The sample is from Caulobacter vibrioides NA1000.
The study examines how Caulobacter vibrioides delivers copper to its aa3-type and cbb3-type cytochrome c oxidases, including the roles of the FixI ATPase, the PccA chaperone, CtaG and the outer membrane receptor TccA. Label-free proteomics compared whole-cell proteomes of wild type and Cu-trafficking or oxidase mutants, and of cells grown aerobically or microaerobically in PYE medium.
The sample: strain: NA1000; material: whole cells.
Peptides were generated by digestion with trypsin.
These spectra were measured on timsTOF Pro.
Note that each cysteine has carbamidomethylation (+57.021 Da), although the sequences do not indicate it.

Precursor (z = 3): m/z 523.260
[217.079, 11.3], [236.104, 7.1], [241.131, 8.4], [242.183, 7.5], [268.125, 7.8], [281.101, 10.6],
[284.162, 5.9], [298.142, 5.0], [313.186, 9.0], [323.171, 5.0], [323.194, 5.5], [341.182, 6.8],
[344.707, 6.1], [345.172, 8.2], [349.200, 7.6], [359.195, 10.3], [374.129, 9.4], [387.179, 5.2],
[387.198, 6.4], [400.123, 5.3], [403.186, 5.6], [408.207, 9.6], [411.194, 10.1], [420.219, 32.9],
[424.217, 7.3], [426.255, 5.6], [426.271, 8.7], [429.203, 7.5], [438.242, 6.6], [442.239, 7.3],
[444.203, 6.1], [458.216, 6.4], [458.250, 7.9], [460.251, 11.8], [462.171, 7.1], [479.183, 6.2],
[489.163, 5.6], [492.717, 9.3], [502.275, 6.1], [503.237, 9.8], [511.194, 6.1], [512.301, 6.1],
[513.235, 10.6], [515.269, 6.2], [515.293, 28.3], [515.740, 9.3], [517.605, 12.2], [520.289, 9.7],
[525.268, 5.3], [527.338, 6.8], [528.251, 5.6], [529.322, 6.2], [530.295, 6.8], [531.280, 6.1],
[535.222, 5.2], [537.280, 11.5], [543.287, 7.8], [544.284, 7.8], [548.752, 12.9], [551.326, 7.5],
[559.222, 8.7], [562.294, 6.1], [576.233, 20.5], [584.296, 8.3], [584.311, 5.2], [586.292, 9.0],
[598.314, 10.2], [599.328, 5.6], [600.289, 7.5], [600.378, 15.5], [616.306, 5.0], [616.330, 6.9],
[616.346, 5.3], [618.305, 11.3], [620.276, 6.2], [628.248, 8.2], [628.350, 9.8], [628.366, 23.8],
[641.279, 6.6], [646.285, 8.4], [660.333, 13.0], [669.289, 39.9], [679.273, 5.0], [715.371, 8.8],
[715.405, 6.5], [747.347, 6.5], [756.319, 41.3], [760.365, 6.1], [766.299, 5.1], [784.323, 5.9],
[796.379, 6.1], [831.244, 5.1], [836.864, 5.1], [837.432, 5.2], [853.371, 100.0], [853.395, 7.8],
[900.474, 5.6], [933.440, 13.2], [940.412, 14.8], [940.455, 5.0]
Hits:
#1 IKETGVSPSFDEMK, probability 90%
Mods: none | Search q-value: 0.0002 | Species: Caulobacter vibrioides | Observed mass: 1566.758 Da | Order not fixed by the main ion series: I1-K2, E3-T4, G5-V6, F10-K14
Assignments:
m/z 242.18: b2
m/z 284.16: VSP internal
m/z 341.18: GVSP internal
m/z 349.20: b7-H2O++
m/z 515.27: b10-NH3++
m/z 548.75: y10++
m/z 576.23: PSFDE internal
m/z 628.37: b6
m/z 669.29: y5
m/z 715.41: b7
m/z 756.32: y6
m/z 853.37: y7
m/z 940.41: y8